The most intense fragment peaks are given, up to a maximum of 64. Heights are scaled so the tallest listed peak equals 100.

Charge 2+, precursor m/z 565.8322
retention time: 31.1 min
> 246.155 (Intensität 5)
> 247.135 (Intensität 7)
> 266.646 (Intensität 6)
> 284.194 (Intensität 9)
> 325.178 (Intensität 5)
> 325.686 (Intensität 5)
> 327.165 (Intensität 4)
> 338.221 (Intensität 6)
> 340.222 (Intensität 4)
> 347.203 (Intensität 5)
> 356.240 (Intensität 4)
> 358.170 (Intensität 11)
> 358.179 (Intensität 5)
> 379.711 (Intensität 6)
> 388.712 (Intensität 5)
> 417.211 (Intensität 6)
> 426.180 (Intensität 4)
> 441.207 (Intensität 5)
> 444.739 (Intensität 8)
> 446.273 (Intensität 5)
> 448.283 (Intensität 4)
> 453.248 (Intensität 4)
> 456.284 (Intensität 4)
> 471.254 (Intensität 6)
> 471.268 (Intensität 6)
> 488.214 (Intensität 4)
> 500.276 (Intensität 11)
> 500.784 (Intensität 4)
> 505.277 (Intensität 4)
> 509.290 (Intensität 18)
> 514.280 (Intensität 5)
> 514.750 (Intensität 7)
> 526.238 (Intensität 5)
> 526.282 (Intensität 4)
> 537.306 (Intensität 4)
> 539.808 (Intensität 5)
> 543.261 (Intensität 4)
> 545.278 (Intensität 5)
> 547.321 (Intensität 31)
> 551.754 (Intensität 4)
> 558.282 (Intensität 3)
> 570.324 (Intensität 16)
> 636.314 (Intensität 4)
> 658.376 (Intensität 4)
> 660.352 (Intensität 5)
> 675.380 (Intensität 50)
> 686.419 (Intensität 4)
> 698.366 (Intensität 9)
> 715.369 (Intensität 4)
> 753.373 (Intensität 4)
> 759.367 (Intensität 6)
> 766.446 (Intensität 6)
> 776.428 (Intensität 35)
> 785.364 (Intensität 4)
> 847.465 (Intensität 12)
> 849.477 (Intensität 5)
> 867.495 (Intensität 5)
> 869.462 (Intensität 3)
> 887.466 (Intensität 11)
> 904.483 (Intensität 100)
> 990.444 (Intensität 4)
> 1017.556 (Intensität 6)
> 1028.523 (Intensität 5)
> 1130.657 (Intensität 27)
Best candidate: LLGATQTVTAR
Match confidence: secure, 99%
Elemental formula: C48H87N15O16
Monoisotopic mass: 1129.6455 Da
Backbone bonds with an ion: 9 of 10
Precursor neutral mass: 1129.650 Da
Order not shown by the fragments: A10-R11
Annotation:
mz,ion
246.16,y2
347.20,y3
446.27,y4
547.32,y5
675.38,y6
776.43,y7
388.71,y7 2+
847.47,y8
904.48,y9
1017.56,y10
509.29,y10 2+
284.19,b3
456.28,b5
379.71,y7-H2O 2+
887.47,y9-NH3
500.28,y10-H2O 2+
500.78,y10-NH3 2+
766.45,b8-H2O
867.50,b9-H2O
1130.66,parent
358.17,GATQ internal

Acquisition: The sample comes from Flavobacterium johnsoniae. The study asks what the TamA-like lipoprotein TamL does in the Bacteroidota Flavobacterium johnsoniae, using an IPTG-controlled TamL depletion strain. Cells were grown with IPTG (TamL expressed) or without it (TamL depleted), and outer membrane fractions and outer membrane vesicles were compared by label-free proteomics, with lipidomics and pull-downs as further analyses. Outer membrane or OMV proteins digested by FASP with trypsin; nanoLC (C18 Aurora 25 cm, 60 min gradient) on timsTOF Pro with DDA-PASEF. Sample conditions: medium: CYE medium. Enzymatic digestion was performed using trypsin. MS used: timsTOF Pro.